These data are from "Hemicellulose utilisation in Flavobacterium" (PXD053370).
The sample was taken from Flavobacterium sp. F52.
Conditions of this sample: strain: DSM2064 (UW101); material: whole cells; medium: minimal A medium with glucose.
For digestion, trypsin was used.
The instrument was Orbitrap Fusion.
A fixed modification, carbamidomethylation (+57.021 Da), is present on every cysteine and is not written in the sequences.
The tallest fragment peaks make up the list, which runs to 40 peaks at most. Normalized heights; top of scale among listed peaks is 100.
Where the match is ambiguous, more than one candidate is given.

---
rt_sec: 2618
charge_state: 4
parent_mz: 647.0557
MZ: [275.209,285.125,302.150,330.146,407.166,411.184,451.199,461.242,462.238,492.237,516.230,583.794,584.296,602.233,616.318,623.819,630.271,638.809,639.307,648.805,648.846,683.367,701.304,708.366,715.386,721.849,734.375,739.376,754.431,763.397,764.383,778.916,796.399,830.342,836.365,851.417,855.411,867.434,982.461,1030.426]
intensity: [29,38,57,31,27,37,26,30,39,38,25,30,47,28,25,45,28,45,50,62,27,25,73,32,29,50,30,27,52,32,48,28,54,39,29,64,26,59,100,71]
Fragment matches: {"y2": 275.21, "b8 2+": 451.20, "y10 2+": 583.79, "b5": 630.27, "y11-H2O 2+": 639.31, "b6": 701.30, "y12 2+": 721.85, "y6": 796.40, "b7": 830.34, "y7": 867.43, "y8": 982.46, "b9": 1030.43}
Peptide: VMDHFAEAELFEALDAMNFEKK
How sure: 99%
Also possible: none
Elemental formula: C116H173N27O36S2 | Precursor mass error: -1.6 ppm | Explained intensity: 37% | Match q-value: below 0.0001